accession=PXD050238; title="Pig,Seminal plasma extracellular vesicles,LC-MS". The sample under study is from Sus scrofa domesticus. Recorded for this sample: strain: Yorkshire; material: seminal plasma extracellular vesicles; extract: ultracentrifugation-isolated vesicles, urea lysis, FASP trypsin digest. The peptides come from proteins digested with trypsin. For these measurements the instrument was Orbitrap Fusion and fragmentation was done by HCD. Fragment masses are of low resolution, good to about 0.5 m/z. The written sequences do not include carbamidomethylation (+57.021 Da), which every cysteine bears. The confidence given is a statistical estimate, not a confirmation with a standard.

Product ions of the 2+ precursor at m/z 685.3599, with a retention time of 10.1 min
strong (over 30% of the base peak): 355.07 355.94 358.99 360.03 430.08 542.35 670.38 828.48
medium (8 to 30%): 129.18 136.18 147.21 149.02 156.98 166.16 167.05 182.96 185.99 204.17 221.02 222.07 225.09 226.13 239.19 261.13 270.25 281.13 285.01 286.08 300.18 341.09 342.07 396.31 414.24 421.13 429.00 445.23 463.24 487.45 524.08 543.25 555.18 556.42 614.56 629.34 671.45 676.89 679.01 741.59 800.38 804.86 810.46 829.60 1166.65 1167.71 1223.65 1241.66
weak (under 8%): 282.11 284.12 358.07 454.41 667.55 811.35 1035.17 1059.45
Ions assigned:
- 129.18: a1 or y1-H2O
- 147.21: y1
- 204.17: y2
- 261.13: y3
- 270.25: b2
- 445.23: y5
- 454.41: b4
- 463.24: b9 2+
- 542.35: y6
- 543.25: y6 13C
- 629.34: y7
- 670.38: b6
- 671.45: b6 13C
- 810.46: b8-H2O
- 828.48: b8
- 829.60: b8 13C
- 1166.65: b12
- 1223.65: b13
Plausible peptides:
* RIPSTDASPPSGGK, 99%
PTMs: none | Formula: C57H96N18O21 | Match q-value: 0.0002 | Observed mass: 1368.705 Da | Residues whose order the peaks leave open: R1-I2, P3-S4, T5-D6, P10-S11